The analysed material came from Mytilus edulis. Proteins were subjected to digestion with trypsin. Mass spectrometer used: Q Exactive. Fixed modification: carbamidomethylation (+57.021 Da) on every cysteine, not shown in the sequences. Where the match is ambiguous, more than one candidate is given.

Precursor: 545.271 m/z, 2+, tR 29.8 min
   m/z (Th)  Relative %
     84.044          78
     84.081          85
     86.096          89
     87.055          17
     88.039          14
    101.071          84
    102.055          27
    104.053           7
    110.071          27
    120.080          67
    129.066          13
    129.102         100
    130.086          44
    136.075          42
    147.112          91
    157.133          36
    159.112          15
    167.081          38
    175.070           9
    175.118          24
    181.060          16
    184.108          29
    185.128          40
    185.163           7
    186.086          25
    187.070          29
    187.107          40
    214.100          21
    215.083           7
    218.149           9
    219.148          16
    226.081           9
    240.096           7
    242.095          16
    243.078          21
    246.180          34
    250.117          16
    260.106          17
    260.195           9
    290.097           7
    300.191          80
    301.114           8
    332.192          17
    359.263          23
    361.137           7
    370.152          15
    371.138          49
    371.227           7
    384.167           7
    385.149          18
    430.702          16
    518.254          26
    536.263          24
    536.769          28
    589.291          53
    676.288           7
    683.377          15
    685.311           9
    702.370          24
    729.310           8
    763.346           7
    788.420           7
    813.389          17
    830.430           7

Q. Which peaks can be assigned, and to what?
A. y1 +K at 147.112; y2 +A at 218.149; y3 +N at 332.192; y5 +AD at 518.254; y6 +A at 589.291; y7 +L at 702.370; y8 +Q at 830.430; b2 +QM at 260.106; y1-H2O at 129.102; y1-NH3 at 130.086; b2-H2O at 242.095; b2-NH3 at 243.078; b3-H2O at 370.152; b3-NH3 at 371.138; a1 at 101.071; parent-H2O^2+ at 536.263; int. ADN at 301.114; immonium Q-NH3 at 84.044; immonium K-NH3 at 84.081; immonium L/I at 86.096; immonium N at 87.055; immonium D at 88.039; immonium M at 104.053; parent-H2O^2+ 13C at 536.769

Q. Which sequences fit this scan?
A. QMQLAADNAK
Probability correct: 0.99
Also possible: none close